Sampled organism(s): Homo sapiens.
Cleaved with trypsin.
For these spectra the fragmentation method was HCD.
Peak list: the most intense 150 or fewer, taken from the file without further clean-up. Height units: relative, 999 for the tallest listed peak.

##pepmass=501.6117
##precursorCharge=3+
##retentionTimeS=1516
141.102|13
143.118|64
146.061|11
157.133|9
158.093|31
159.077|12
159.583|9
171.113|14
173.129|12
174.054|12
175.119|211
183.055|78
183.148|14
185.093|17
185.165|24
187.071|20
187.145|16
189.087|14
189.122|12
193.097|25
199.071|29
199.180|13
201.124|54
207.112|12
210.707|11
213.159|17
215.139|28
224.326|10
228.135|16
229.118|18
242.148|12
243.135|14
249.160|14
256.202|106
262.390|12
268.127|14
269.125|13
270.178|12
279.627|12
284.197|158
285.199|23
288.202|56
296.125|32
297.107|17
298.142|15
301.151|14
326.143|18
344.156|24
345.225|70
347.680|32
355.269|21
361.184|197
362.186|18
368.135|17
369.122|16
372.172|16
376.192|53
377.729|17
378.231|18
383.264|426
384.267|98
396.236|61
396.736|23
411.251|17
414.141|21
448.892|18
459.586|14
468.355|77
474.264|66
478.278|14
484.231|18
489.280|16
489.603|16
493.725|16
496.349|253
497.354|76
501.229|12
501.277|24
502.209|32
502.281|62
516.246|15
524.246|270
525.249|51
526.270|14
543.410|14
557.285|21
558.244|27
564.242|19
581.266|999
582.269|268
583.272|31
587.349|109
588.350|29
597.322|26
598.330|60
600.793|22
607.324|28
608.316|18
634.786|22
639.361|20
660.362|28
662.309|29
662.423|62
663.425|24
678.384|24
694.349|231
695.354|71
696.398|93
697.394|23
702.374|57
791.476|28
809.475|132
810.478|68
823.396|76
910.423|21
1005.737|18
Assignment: [Acetyl]-KLVIPSELGYGER (confident, 98%)
Modified residues: acetylation on the N-terminus
Elemental formula: C68H111N17O21
Calculated monoisotopic mass: 1501.8140 Da
Mass error: -0.5 ppm
Share of listed intensity explained: 70%
Backbone bonds with an ion: 11 of 12
From protein: Peptidyl-prolyl cis-trans isomerase FKBP2 (FKBP2, P26885)
Residues: 103-115
Organism: Homo sapiens
Neutral mass: 1501.813 Da
Order not fixed by the main ion series: G11-E12
Assigned peaks: {"143.118": "a1", "158.093": "y1-NH3", "159.077": "int GE-CO", "171.113": "b1", "175.119": "y1", "185.093": "int PS", "185.165": "int LV-CO", "187.071": "int GE", "213.159": "int LV", "215.139": "int EL-CO", "243.135": "int EL", "256.202": "a2", "284.197": "b2", "285.199": "b2 isotope", "288.202": "b5-H2O++", "344.156": "y3-NH3", "347.680": "y6++", "355.269": "a3", "361.184": "y3", "362.186": "y3 isotope", "383.264": "b3", "384.267": "b3 isotope", "396.236": "b7-H2O++", "396.736": "b7-H2O++ isotope", "468.355": "a4", "496.349": "b4", "497.354": "b4 isotope", "524.246": "y4", "525.249": "y4 isotope", "564.242": "y5-NH3", "581.266": "y5", "582.269": "y5 isotope", "583.272": "y5 2nd isotope", "662.423": "b6-H2O", "663.425": "b6-H2O isotope", "694.349": "y6", "695.354": "y6 isotope", "809.475": "b7", "810.478": "b7 isotope", "823.396": "y7", "910.423": "y8"}